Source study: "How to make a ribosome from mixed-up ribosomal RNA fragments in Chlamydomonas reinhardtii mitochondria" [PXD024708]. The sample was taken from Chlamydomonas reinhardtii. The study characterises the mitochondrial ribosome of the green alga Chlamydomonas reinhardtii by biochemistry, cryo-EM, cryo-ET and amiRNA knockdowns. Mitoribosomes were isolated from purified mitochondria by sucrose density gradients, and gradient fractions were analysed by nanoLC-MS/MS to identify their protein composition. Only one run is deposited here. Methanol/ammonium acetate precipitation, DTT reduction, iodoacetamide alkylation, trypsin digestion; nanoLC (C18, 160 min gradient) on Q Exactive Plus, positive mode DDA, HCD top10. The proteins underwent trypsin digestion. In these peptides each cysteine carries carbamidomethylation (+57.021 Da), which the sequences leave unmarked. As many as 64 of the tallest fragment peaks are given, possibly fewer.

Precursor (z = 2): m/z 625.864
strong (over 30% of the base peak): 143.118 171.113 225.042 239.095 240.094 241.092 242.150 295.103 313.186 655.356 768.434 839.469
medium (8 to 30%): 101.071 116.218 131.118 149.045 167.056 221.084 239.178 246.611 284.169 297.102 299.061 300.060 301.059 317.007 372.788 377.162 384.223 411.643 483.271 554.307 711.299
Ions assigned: 284.17: y_2+ +HK, 483.27: y_4+ +AQ, 554.31: y_5+ +A, 655.36: y_6+ +T, 768.43: y_7+ +L, 839.47: y_8+ +A, 171.11: b_2+ +VA, 143.12: a_2+, 313.19: internal-ALQ, 384.22: internal-ALQA, 101.07: imm(Q)
Ranking:
1) VALQALTAAQHK (99%)
Backbone bonds with an ion: 7 of 11
From protein: Uncharacterized protein (CHLRE_06g278224v5, A0A2K3DP67)
Residues: 248-259
Species: Chlamydomonas reinhardtii
Precursor neutral mass: 1249.713 Da